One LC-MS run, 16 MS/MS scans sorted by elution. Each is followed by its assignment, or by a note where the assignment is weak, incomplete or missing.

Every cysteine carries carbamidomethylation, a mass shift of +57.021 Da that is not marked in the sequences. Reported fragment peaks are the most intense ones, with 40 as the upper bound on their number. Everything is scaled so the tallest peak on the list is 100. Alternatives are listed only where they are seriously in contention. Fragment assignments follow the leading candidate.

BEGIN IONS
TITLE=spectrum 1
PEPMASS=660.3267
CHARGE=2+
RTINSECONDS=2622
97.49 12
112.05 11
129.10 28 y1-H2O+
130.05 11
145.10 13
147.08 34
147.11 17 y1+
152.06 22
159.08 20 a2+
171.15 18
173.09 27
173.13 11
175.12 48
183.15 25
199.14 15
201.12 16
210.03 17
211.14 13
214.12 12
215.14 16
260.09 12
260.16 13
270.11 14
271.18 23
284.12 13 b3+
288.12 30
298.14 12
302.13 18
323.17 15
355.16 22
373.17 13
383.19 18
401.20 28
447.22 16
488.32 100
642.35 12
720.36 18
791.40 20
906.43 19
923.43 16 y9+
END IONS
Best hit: DAPLTEAGDTTTK (confidence 0.50)

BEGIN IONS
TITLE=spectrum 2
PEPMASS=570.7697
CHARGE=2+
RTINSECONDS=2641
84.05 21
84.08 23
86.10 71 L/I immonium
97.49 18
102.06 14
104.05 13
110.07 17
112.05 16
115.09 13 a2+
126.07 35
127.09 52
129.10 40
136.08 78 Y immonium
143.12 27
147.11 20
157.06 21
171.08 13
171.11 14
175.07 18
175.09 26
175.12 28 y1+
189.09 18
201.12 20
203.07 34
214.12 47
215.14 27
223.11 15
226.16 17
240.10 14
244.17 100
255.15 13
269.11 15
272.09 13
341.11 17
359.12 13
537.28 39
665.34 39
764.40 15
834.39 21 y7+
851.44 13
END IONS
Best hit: AAYCNNTLGR isolated at M+1 (confidence 0.45)

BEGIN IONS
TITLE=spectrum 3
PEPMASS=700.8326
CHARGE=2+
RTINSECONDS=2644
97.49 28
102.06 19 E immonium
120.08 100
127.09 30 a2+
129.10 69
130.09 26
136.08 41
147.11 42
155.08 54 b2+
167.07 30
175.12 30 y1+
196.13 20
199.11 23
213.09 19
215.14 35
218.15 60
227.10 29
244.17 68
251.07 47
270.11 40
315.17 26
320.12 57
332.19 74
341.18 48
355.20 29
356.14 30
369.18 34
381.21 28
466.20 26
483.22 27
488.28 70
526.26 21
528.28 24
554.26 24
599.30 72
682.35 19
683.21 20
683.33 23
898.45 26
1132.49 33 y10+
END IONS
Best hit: GPLPEDTANDNTR isolated at M+1 (confidence 0.45); alternatively PEEESPRKDDAK (confidence 0.05)

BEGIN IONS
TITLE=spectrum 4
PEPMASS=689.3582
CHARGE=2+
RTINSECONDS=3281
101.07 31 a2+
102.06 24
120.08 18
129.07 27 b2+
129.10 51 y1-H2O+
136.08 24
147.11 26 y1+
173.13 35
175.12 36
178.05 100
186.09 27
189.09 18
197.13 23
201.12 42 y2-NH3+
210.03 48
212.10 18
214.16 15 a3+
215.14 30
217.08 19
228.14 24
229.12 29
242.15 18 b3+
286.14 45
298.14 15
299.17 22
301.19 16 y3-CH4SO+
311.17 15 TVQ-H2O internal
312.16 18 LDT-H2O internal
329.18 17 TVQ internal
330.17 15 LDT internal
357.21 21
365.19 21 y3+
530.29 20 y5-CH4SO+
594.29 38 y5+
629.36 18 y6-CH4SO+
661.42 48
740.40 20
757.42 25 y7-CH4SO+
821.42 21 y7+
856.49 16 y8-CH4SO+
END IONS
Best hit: GALDTVQVTQM[Oxidation]AK (confidence 0.99)

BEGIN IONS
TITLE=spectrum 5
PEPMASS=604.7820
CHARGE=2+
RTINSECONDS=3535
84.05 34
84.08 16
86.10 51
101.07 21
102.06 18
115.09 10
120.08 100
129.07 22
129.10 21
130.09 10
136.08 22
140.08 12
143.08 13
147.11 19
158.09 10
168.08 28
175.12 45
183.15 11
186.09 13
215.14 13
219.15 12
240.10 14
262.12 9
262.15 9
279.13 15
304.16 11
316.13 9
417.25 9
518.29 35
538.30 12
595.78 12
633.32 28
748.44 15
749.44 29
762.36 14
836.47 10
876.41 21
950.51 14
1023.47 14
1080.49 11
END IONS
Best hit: no confident match

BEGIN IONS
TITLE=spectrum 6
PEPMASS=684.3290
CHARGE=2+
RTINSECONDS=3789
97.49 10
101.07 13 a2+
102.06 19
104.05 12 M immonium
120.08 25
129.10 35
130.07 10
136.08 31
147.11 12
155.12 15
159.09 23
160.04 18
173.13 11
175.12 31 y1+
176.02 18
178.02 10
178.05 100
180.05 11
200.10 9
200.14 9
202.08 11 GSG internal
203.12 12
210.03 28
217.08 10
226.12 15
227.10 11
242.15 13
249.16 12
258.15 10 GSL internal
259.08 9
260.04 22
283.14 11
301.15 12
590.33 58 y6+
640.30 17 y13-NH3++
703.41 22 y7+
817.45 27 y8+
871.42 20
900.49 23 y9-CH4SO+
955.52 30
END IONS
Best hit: AGSGMM[Oxidation]NLGGSLTR (confidence 0.50); alternatively AGSGM[Oxidation]MNLGGSLTR (confidence 0.30)

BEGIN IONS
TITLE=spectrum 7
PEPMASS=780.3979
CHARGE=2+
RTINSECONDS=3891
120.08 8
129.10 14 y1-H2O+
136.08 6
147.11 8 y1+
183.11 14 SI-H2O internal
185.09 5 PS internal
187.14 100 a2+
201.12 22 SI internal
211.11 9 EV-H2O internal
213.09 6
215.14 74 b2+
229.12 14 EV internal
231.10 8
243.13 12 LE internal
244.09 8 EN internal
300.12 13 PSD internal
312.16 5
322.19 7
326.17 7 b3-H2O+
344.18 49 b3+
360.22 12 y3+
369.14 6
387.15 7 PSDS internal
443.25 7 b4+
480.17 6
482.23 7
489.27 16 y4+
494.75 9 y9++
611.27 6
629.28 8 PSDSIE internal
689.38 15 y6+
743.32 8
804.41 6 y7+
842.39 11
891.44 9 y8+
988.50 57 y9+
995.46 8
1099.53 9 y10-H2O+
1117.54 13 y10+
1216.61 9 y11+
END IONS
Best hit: TLEVEPSDSIENVK (confidence 0.99)

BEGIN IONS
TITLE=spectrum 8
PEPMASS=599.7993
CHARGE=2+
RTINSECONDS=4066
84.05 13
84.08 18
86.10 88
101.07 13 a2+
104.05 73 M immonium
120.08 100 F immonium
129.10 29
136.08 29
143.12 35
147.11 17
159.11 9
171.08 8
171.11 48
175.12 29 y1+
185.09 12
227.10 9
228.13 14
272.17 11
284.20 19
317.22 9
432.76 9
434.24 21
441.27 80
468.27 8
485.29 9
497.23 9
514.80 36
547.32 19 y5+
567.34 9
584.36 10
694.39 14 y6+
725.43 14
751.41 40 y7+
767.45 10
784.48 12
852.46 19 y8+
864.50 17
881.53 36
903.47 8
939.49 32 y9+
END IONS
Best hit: AGMSTGFVTTAR (confidence 0.99)

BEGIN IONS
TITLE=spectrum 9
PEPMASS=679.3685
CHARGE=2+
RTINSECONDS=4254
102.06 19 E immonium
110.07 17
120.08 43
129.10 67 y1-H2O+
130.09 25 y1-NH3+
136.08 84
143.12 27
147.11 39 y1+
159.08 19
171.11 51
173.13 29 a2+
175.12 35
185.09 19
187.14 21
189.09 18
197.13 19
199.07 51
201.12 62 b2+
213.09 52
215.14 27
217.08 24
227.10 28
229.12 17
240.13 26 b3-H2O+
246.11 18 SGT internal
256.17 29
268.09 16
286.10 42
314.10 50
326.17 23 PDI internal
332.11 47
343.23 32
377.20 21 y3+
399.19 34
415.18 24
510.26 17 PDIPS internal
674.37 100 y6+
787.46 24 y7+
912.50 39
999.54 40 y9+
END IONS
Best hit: LSGTPDIPSITEK (confidence 0.99)

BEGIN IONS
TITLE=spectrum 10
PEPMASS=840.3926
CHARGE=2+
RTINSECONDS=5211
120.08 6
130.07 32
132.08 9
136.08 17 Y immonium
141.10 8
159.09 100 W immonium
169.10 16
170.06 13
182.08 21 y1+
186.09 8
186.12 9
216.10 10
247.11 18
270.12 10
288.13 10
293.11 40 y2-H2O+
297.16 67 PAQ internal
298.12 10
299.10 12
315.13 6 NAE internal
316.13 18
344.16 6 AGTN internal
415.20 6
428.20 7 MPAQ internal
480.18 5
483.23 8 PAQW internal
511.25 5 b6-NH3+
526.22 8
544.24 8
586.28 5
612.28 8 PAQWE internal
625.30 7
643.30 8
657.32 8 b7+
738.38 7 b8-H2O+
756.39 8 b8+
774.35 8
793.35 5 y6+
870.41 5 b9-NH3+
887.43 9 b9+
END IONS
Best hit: IAGTNAEVMPAQWEY (confidence 0.90)

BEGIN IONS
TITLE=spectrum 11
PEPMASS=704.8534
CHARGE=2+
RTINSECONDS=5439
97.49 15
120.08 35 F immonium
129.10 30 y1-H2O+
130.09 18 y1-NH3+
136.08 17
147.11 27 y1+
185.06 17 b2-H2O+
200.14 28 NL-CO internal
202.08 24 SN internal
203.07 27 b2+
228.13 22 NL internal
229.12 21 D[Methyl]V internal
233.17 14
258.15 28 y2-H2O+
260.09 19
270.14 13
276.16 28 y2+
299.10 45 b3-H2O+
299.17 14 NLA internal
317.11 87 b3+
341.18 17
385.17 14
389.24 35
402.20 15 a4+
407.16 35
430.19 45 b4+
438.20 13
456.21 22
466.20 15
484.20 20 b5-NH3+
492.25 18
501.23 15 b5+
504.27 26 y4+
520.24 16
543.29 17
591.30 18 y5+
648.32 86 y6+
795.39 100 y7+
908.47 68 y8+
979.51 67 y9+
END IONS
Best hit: DSNLALFGSD[Methyl]VEK (confidence 0.65); alternatively DSNLALFGSDVE[Methyl]K (confidence 0.05)

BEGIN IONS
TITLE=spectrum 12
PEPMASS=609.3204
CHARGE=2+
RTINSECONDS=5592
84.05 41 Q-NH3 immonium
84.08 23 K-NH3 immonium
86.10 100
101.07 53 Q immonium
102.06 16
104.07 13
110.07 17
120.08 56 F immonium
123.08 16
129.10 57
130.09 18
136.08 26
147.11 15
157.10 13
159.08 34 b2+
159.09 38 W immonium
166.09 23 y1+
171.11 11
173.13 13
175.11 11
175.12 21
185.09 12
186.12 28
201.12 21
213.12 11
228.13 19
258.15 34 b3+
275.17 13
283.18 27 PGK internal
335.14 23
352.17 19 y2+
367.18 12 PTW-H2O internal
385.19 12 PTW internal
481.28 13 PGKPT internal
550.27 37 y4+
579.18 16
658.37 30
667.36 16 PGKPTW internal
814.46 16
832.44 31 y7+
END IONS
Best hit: TGVQPGKPTWF (confidence 0.99)

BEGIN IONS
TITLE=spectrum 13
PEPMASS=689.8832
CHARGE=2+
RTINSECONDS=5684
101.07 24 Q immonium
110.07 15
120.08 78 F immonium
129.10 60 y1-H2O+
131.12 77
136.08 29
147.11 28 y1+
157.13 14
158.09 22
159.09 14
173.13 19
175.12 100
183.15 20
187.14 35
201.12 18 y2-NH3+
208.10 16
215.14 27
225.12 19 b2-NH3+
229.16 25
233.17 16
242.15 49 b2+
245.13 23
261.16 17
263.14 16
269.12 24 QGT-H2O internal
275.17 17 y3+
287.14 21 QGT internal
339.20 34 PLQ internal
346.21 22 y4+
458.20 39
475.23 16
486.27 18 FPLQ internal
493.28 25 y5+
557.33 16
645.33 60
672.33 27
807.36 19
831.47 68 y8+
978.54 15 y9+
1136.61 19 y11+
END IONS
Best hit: LQGTFPLQFAGAK isolated at M+1 (confidence 0.99)

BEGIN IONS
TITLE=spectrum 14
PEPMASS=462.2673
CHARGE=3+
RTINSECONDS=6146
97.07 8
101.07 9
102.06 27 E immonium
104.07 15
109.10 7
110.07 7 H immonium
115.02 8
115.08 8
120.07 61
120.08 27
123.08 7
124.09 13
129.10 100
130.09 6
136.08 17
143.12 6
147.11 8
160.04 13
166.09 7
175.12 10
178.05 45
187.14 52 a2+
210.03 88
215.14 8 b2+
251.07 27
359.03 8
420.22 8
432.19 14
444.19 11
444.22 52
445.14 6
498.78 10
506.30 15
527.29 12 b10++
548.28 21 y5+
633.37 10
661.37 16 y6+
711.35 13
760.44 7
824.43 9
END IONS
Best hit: TILGTHTLSEILS (confidence 0.40); alternatively QMPLLAARRSNK (confidence 0.10)

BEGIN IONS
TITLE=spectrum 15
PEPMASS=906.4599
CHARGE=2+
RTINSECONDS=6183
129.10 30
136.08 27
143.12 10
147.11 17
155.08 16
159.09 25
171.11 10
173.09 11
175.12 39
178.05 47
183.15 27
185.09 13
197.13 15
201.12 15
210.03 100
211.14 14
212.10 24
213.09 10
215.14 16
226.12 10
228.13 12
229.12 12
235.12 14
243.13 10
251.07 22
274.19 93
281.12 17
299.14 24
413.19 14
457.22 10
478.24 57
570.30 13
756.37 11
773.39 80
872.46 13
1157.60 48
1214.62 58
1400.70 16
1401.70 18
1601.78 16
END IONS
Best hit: no peptide assigned

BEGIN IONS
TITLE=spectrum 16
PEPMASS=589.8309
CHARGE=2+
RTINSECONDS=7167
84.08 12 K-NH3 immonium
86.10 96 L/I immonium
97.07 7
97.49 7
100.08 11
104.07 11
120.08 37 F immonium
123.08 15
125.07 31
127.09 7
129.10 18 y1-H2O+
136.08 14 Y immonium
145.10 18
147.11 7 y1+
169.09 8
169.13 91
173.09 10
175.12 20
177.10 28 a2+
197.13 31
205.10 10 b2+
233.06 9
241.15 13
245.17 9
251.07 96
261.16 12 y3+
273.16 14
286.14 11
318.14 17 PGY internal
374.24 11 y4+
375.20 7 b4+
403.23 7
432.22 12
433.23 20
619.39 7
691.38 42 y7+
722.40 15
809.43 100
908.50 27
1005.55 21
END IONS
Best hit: GFLGLPGYLGGK (confidence 0.85)

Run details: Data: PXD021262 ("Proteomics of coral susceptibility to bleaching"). Experimental condition: organism: Montipora capitata; material: coral tissue and skeletal matrix. The digestion used trypsin. Instrument = Q Exactive; fragmentation = HCD.